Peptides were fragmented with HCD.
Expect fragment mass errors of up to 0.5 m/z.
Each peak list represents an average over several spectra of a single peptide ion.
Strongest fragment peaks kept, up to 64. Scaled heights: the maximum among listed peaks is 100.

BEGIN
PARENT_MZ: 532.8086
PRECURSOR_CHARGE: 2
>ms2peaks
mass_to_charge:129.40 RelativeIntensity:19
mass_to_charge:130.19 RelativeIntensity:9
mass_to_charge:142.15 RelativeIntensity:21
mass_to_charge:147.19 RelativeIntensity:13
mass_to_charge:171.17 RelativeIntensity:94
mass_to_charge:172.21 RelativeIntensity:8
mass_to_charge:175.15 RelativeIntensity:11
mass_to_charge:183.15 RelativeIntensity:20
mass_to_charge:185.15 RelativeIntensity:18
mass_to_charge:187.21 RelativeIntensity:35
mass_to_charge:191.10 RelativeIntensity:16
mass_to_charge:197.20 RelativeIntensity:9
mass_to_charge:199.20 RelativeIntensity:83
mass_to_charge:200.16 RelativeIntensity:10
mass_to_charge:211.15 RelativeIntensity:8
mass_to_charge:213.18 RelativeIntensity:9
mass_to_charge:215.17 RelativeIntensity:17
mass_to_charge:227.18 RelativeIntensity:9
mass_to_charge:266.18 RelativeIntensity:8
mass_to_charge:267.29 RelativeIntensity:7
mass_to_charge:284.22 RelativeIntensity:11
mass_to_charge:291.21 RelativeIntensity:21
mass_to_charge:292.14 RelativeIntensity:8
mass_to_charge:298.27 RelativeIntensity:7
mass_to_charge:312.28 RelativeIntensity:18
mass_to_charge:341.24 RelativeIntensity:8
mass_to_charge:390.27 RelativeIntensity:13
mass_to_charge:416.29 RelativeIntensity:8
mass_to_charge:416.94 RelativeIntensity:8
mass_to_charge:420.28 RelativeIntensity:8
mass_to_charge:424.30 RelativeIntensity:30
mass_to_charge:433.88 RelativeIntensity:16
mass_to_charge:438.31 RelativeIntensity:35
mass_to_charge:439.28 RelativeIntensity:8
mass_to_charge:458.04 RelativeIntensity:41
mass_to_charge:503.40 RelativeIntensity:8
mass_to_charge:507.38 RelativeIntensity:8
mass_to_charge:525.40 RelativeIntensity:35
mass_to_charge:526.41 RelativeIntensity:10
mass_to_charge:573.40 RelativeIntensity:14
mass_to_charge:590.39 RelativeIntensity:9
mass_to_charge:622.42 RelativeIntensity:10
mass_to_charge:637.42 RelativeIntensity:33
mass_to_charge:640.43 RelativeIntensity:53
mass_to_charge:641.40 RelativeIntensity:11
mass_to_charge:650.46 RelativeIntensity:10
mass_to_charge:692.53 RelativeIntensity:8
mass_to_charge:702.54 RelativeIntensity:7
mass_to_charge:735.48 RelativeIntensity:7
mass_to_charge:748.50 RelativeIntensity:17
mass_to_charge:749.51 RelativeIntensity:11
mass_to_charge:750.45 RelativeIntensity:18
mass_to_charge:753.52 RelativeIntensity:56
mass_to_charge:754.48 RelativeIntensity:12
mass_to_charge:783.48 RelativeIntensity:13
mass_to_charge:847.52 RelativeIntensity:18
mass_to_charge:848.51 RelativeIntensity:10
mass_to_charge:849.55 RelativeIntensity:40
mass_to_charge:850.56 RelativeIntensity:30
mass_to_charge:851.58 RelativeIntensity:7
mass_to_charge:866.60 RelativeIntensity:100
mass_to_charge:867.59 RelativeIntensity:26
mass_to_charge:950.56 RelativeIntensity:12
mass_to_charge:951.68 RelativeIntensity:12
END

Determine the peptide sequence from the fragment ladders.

Precursor m/z = 532.8086, charge = 2+, neutral mass = 1063.603 Da.

y fragments, read from the C-terminus, starting with one water and one proton (19.018):
y1 147.19: +128.17 = K/Q
y2 284.22: +137.03 = H
y3 341.24: +57.02 = G
y4 438.31: +97.07 = P
y5 525.40: +87.09 = S
y6 640.43: +115.03 = D
y7 753.52: +113.09 = L/I
y8 866.60: +113.08 = L/I
How far from the last y ion to MH+? 198.01 = maybe P + T, or V + V; order not shown

b-ion ladder, read starting at the N-terminus, from a single proton (1.007):
b2 199.20: +198.19 = maybe P + T, or V + V; order not shown
b3 312.28: +113.08 = L/I

Together the steps give {198.19}LLDSPGH(K/Q), with each open stretch written as its mass. I and L are not distinguished.

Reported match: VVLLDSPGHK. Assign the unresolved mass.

198.19 = VV (calculated 198.137)
Whole peptide: calculated 1063.603 Da, measured 1063.603.

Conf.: very high, 99%
Assignments: y1 (147.19) | a2 (171.17) | b2 (199.20) | y2-18 (266.18) | y2 (284.22) | b3 (312.28) | y3 (341.24) | y4-18 (420.28) | y8(2+) (433.88) | y4 (438.31) | y4+i (439.28) | y5-18 (507.38) | y5 (525.40) | y5+i (526.41) | y6-18 (622.42) | y6 (640.43) | y6+i (641.40) | y7-18 (735.48) | y7 (753.52) | y7+i (754.48) | y8-17 (849.55) | y8 (866.60) | y8+i (867.59)